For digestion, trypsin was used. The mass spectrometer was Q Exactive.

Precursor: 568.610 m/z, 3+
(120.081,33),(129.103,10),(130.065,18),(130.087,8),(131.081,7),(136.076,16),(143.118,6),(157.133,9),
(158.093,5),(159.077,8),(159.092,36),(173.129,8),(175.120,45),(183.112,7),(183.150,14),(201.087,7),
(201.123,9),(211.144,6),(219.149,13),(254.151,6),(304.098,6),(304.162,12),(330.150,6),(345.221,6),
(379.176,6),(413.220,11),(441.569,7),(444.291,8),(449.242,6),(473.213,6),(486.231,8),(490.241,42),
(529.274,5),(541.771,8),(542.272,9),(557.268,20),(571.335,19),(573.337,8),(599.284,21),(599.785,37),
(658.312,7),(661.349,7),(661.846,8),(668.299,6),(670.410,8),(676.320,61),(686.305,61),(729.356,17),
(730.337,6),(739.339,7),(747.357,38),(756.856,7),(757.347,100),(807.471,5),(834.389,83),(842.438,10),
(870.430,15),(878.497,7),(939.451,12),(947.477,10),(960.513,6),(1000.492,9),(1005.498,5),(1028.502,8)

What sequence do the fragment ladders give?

The precursor at m/z 568.610 with charge 3+ has a neutral mass of 1702.808 Da.

The y series is read from the C-terminus and starts from water plus a proton (19.018):
y1 175.120: +156.102 = R
y2 304.162: +129.042 = E
y3 490.241: +186.079 = W
y4 676.320: +186.079 = W
y5 747.357: +71.037 = A
y6 834.389: +87.032 = S
y7 947.477: +113.088 = L/I
Remaining mass between the last y ion and MH+: 756.34 = an unread stretch

b series, N-terminal end first, starting from the mass of a proton (1.007):
b? 486.231: +485.224 = an unread stretch
b? 557.268: +71.037 = A
b? 686.305: +129.037 = E
b? 757.347: +71.042 = A
b? 870.430: +113.083 = L/I
b? 1028.502: +158.072 = a gap that may be A + S, or G + T (this step gives no order)

Reading, N- to C-terminus: {485.224}AEALSAWWER (unresolved stretches are given as masses). Each L may be isoleucine.

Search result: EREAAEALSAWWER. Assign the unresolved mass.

485.224: EREA, 485.223 by calculation
Its calculated mass is 1702.806 Da, and the precursor gives 1702.808.

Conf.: very strong
Annotation: 175.120 is y1 | 304.162 is y2 | 490.241 is y3 | 676.320 is y4 | 747.357 is y5 | 834.389 is y6 | 947.477 is y7 | 486.231 is b4 | 557.268 is b5 | 686.305 is b6 | 757.347 is b7 | 379.176 is b7++ | 870.430 is b8 | 1028.502 is b10 | 158.093 is y1-NH3 | 473.213 is y3-NH3 | 658.312 is y4-H2O | 330.150 is y4-NH3++ | 730.337 is y5-NH3 | 1000.492 is y8-H2O | 668.299 is b6-H2O | 739.339 is b7-H2O | 939.451 is b9-H2O | 599.284 is b11-NH3++ | 529.274 is a5 | 729.356 is a7 | 842.438 is a8 | 131.081 is internal SA-CO | 159.077 is internal SA | 173.129 is internal LS-CO | 183.112 is internal LS-H2O | 201.087 is internal EA | 201.123 is internal LS | 159.092 is Imm-W